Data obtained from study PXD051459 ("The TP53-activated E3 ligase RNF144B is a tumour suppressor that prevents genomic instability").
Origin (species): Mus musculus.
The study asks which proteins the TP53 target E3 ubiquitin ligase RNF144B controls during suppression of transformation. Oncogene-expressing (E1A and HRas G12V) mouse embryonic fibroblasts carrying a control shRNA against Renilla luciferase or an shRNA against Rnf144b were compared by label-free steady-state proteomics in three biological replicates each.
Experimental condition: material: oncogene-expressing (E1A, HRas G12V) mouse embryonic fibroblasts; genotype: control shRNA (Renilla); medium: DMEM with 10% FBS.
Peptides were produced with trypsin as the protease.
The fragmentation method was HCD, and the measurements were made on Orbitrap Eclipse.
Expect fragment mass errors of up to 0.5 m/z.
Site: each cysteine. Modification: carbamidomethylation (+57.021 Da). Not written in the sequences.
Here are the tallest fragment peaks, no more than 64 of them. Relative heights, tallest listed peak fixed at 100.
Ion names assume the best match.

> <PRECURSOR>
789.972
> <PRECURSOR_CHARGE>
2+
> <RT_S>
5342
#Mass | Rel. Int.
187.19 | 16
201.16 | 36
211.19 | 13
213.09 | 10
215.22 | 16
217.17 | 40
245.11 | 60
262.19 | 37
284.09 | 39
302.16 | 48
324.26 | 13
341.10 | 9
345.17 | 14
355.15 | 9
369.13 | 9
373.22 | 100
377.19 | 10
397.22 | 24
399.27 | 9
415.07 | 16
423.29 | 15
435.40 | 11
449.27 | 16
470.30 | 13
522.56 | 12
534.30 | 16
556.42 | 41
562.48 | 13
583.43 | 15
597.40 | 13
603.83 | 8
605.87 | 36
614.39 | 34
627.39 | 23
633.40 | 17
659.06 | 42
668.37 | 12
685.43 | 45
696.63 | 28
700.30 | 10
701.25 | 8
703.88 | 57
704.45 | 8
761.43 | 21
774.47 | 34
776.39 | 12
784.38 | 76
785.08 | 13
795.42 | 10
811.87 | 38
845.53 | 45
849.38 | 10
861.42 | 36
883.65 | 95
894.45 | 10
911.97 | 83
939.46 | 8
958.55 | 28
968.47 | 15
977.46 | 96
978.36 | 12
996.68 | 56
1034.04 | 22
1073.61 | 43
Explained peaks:
614.39,y5
685.43,y6
784.38,y7
883.65,y8
996.68,y9
603.83,y11(2+)
245.11,b2
373.22,b3
470.30,b4
583.43,b5
795.42,b7
894.45,b8
399.27,y3-NH3
597.40,y5-NH3
355.15,b3-H2O
217.17,a2
345.17,a3
668.37,y6-NH3 or a6
Match: PFQPLLVVAPTQLR
Reliability: 0.99
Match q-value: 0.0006; Organism: Mus musculus